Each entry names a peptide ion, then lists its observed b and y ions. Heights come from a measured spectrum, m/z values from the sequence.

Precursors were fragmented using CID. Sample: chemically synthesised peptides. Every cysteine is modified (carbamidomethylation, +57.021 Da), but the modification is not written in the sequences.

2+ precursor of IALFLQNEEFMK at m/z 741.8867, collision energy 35
278.153 / 100 [y2]
298.213 / 150 [b3]
425.222 / 220 [y3]
445.281 / 380 [b4]
463.208 / 10 [y7++]
519.750 / 60 [y8++]
554.264 / 220 [y4]
558.365 / 230 [b5]
593.284 / 140 [y9++]
649.826 / 999 [y10++]
683.307 / 190 [y5]
685.345 / 100 [y11++]
686.424 / 220 [b6]
797.350 / 609 [y6]
800.466 / 60 [b7]
925.408 / 969 [y7]
929.509 / 90 [b8]
1038.492 / 969 [y8]
1058.552 / 160 [b9]
1185.561 / 659 [y9]
1205.620 / 130 [b10]
1298.645 / 150 [y10]
1336.661 / 170 [b11]
1369.682 / 30 [y11]

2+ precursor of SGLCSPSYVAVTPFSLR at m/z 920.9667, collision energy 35
375.235 / 20 [y3]
418.175 / 20 [b4]
505.208 / 50 [b5]
619.356 / 559 [y5]
620.340 / 30 [y11++]
668.867 / 30 [y12++]
689.292 / 10 [b7]
712.383 / 20 [y13++]
720.404 / 999 [y6]
792.398 / 70 [y14++]
819.472 / 200 [y7]
848.940 / 30 [y15++]
852.356 / 90 [b8]
890.509 / 549 [y8]
951.424 / 210 [b9]
989.578 / 290 [y9]
1022.461 / 120 [b10]
1121.530 / 569 [b11]
1152.641 / 80 [y10]
1222.577 / 300 [b12]
1239.673 / 40 [y11]
1336.726 / 599 [y12]
1423.758 / 170 [y13]
1466.698 / 30 [b14]
1583.789 / 10 [y14]
1666.815 / 20 [b16]

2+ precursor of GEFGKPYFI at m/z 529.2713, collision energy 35
187.071 / 230 [b2]
279.170 / 180 [y2]
334.140 / 170 [b3]
391.161 / 70 [b4]
436.239 / 999 [y7++]
442.234 / 20 [y3]
463.724 / 440 [b8++]
500.761 / 90 [y8++]
519.256 / 250 [b5]
539.286 / 290 [y4]
616.309 / 10 [b6]
667.381 / 70 [y5]
724.403 / 500 [y6]
779.372 / 230 [b7]
871.471 / 779 [y7]
926.441 / 839 [b8]

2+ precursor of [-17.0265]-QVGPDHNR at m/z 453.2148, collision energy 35
175.119 / 140 [y1]
211.108 / 50 [b2]
268.129 / 20 [b3]
271.128 / 150 [y4++]
289.162 / 569 [y2]
309.138 / 40 [b6++]
319.654 / 549 [y5++]
348.165 / 999 [y6++]
365.182 / 30 [b4]
366.159 / 20 [b7++]
397.699 / 50 [y7++]
426.221 / 440 [y3]
480.209 / 30 [b5]
541.248 / 569 [y4]
617.268 / 480 [b6]
638.300 / 70 [y5]
695.322 / 30 [y6]
731.311 / 110 [b7]

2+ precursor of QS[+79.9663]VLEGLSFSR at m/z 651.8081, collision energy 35
262.151 / 100 [y2]
296.064 / 30 [b2]
395.133 / 50 [b3]
398.203 / 40 [y7++]
409.219 / 190 [y3]
454.745 / 100 [y8++]
496.251 / 999 [y4]
504.280 / 40 [y9++]
508.217 / 120 [b4]
587.779 / 90 [y10++]
609.336 / 200 [y5]
637.259 / 210 [b5]
666.357 / 819 [y6]
694.281 / 10 [b6]
795.400 / 460 [y7]
807.365 / 20 [b7]
894.397 / 10 [b8]
908.484 / 240 [y8]
1007.552 / 40 [y9]
1041.465 / 30 [b9]
1128.497 / 20 [b10]
1174.550 / 20 [y10]

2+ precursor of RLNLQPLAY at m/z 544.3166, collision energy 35
182.081 / 130 [y1]
253.118 / 150 [y2]
361.719 / 50 [b6++]
418.261 / 140 [b7++]
453.780 / 999 [b8++]
463.255 / 569 [y4]
497.319 / 40 [b4]
591.314 / 40 [y5]
625.378 / 689 [b5]
835.515 / 280 [b7]
906.552 / 310 [b8]

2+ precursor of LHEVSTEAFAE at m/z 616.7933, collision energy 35
219.098 / 250 [y2]
251.150 / 10 [b2]
334.174 / 10 [b6++]
366.166 / 150 [y3]
380.193 / 20 [b3]
398.695 / 40 [b7++]
434.214 / 80 [b8++]
437.203 / 90 [y4]
479.261 / 110 [b4]
507.748 / 360 [b9++]
543.267 / 999 [b10++]
560.251 / 230 [y10++]
566.293 / 120 [b5]
667.341 / 80 [b6]
754.325 / 50 [y7]
796.384 / 150 [b7]
853.394 / 20 [y8]
867.421 / 370 [b8]
1014.489 / 709 [b9]
1085.526 / 320 [b10]

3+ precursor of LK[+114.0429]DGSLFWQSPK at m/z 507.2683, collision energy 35
147.113 / 10 [y1]
244.166 / 50 [y2]
308.158 / 30 [b5++]
323.171 / 300 [y5++]
331.198 / 310 [y3]
356.229 / 220 [b2]
364.701 / 130 [b6++]
396.706 / 909 [y6++]
438.235 / 400 [b7++]
453.248 / 80 [y7++]
459.256 / 420 [y4]
471.256 / 30 [b3]
496.764 / 10 [y8++]
528.278 / 20 [b4]
531.274 / 400 [b8++]
582.788 / 50 [y10++]
595.304 / 240 [b9++]
615.310 / 150 [b5]
638.820 / 110 [b10++]
645.336 / 999 [y5]
687.346 / 60 [b11++]
703.857 / 40 [y11++]
728.394 / 799 [b6]
792.404 / 300 [y6]
875.462 / 210 [b7]

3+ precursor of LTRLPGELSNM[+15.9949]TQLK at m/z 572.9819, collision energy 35
186.124 / 11 [b3++]
215.139 / 42 [b2]
242.666 / 21 [b4++]
245.155 / 32 [y4++]
260.197 / 158 [y2]
318.673 / 63 [y5++]
319.703 / 11 [b6++]
371.240 / 63 [b3]
375.694 / 116 [y6++]
384.224 / 337 [b7++]
388.255 / 63 [y3]
419.210 / 515 [y7++]
440.766 / 999 [b8++]
475.752 / 536 [y8++]
484.324 / 852 [b4]
489.303 / 347 [y4]
540.274 / 168 [y9++]
541.304 / 252 [b10++]
581.377 / 21 [b5]
614.821 / 294 [b11++]
617.311 / 147 [y11++]
636.339 / 252 [y5]
638.398 / 337 [b6]
665.345 / 179 [b12++]
673.853 / 42 [y12++]
729.375 / 463 [b13++]
750.381 / 568 [y6]
751.903 / 284 [y13++]
767.441 / 610 [b7]
785.917 / 894 [b14++]
802.427 / 315 [y14++]
837.413 / 768 [y7]
880.525 / 294 [b8]
950.498 / 74 [y8]
967.557 / 84 [b9]

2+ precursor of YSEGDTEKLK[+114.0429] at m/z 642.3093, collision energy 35
251.103 / 220 [b2]
261.156 / 559 [y1]
366.716 / 30 [y5++]
374.240 / 360 [y2]
380.145 / 80 [b3]
437.167 / 80 [b4]
452.740 / 40 [y7++]
455.693 / 20 [b8++]
502.335 / 480 [y3]
517.262 / 470 [y8++]
552.194 / 470 [b5]
560.778 / 340 [y9++]
631.377 / 340 [y4]
653.241 / 50 [b6]
732.425 / 719 [y5]
782.284 / 160 [b7]
847.452 / 310 [y6]
904.473 / 999 [y7]
910.379 / 190 [b8]
1023.463 / 769 [b9]
1033.516 / 430 [y8]
1120.548 / 90 [y9]

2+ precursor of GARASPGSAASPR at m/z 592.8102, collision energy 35
175.119 / 100 [y1]
270.648 / 20 [b6++]
272.172 / 120 [y2]
285.167 / 220 [b3]
294.659 / 10 [y6++]
299.159 / 20 [b7++]
342.675 / 90 [b8++]
356.204 / 70 [b4]
359.204 / 40 [y3]
371.696 / 30 [y8++]
378.193 / 110 [b9++]
413.712 / 230 [b10++]
415.212 / 30 [y9++]
430.241 / 60 [y4]
443.236 / 180 [b5]
450.730 / 40 [y10++]
457.228 / 120 [b11++]
501.278 / 120 [y5]
505.754 / 100 [b12++]
528.781 / 220 [y11++]
540.289 / 30 [b6]
564.299 / 290 [y12++]
588.310 / 569 [y6]
645.331 / 70 [y7]
684.342 / 100 [b8]
742.384 / 999 [y8]
755.379 / 160 [b9]
826.417 / 240 [b10]
829.416 / 509 [y9]
900.453 / 599 [y10]
913.449 / 689 [b11]
1010.501 / 150 [b12]